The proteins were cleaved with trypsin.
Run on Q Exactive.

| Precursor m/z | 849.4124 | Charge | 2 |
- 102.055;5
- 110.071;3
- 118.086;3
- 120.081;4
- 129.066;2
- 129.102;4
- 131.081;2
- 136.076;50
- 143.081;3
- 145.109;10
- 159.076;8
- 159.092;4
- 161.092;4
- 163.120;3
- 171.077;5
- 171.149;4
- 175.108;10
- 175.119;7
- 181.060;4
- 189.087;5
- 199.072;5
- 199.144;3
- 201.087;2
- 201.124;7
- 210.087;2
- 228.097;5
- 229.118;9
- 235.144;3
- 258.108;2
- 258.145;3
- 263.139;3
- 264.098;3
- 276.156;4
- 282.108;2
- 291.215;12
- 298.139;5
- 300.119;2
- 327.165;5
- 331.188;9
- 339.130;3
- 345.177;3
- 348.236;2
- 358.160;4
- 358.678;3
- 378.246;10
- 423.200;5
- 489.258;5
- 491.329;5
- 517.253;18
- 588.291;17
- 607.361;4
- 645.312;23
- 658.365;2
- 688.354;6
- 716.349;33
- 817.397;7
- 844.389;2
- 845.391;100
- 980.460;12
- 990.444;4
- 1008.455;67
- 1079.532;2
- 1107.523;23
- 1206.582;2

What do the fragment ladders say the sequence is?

The precursor, m/z 849.4124 with charge state 2+, has neutral mass 1696.810 Da.

Reading the y ions from the C-terminus, with water plus a proton (19.018) as the start:
y1 118.086: +99.068 = V
y2 175.108: +57.022 = G
y3 276.156: +101.048 = T
From the end of the y ladder to the whole peptide (MH+): 1421.66 = a gap, left open

The b series goes from the N-terminus, and its starting value is a proton (1.007):
b1 331.188: +330.181 = W with the terminal +144.10
b(n) 517.253: +186.065 = perhaps W, or A + D, or E + G (order unknown)
b(n) 588.291: +71.038 = A
b(n) 645.312: +57.021 = G
b(n) 716.349: +71.037 = A
b(n) 845.391: +129.042 = E
b(n) 1008.455: +163.064 = Y
b(n) 1107.523: +99.068 = V
b(n) 1206.582: +99.059 = V

Between the cleavages of b 1206.582 and y 276.156, by the precursor mass: 216.09 = perhaps D + T, or E + S (order unknown)

That gives [iTRAQ4plex]-W[186.065]AGAEYVV[216.09]TGV; these steps do not settle the rest.

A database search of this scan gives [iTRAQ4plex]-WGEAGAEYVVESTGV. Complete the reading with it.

186.065 = GE (calculated 186.064)
216.09 = ES (calculated 216.075)
Peptide mass: 1696.807 Da (calculated).

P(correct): 0.99
Fragment ions: {"845.391": "b7", "1008.455": "b8", "136.076": "immonium Y", "716.349": "b6", "645.312": "b5", "1107.523": "b9", "517.253": "b3", "588.291": "b4", "980.460": "a8", "145.109": "cleaved tag", "175.108": "y2", "229.118": "int. VE", "331.188": "b1", "159.076": "int. TG", "817.397": "a7", "201.124": "int. VE-CO", "688.354": "a6", "189.087": "int. ST", "102.055": "immonium E", "489.258": "a3", "171.077": "int. ST-H2O", "159.092": "immonium W", "161.092": "int. ST-CO", "276.156": "y3", "171.149": "int. VV-CO", "990.444": "b8-H2O", "345.177": "y4-H2O", "118.086": "y1", "199.144": "int. VV", "235.144": "int. YV-CO", "258.145": "y3-H2O", "263.139": "int. YV", "131.081": "int. TG-CO", "201.087": "int. EA", "258.108": "int. GEA", "1206.582": "b10", "1079.532": "a9", "129.066": "int. AG"}